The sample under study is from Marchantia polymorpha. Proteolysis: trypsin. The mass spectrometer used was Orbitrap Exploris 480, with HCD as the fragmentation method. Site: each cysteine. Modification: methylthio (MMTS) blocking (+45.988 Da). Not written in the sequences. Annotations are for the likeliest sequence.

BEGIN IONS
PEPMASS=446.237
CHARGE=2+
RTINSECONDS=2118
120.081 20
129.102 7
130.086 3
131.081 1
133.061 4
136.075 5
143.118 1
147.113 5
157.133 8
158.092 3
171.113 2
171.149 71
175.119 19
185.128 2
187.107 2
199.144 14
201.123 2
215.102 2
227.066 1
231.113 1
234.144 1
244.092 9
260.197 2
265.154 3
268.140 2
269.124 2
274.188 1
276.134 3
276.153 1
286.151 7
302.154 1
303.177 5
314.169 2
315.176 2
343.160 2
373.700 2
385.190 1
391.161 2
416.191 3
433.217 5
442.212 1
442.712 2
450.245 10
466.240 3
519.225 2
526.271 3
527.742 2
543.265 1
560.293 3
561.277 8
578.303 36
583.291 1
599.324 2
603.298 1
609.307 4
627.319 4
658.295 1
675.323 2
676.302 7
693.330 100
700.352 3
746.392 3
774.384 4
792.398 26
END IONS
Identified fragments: 693.33: y5+, 171.15: a2+, 578.30: y4+, 792.40: y6+, 120.08: immonium F, 175.12: y1+, 199.14: b2+, 450.25: y3+, 244.09: internal-DQ, 561.28: y4-NH3+, 286.15: y2-NH3+, 676.30: y5-NH3+, 433.22: y3-NH3+, 303.18: y2+, 774.38: y6-H2O+, 560.29: y4-H2O+, 276.13: internal-QF, 158.09: y1-NH3+, 675.32: y5-H2O+, 391.16: internal-DQF, 215.10: internal-VD, 187.11: internal-VD-CO, 343.16: internal-VDQ, 314.17: b3+
Best candidate: VVDQFQR (very high, 99%)
Theoretical neutral mass: 890.4610 Da | Matched intensity: 78% | Measured neutral mass: 890.459 Da